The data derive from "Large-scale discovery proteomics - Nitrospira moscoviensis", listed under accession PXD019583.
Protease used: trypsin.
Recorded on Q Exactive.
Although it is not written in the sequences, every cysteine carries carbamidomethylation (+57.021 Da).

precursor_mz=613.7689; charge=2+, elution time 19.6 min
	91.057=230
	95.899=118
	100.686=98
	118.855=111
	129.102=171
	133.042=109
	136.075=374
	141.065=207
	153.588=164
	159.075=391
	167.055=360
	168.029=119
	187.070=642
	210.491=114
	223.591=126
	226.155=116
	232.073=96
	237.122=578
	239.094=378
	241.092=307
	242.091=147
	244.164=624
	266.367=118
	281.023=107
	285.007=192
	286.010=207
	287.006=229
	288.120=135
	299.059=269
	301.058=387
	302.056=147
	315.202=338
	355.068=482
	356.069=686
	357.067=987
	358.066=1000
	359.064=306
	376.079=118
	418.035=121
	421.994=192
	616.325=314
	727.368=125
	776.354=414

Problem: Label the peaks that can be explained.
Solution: y1-H2O (129.102) | immonium C(cam) (133.042) | immonium Y (136.075) | a2 (159.075) | b2 (187.070) | y2-H2O (226.155) | y2 (244.164) | b3 (288.120) | y3 (315.202) | y6 (616.325) | y7 (776.354)

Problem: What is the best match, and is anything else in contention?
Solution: GETYCATEAPK
Confidence in the match: 99%

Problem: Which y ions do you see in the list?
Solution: y2, y3, y6 and y7.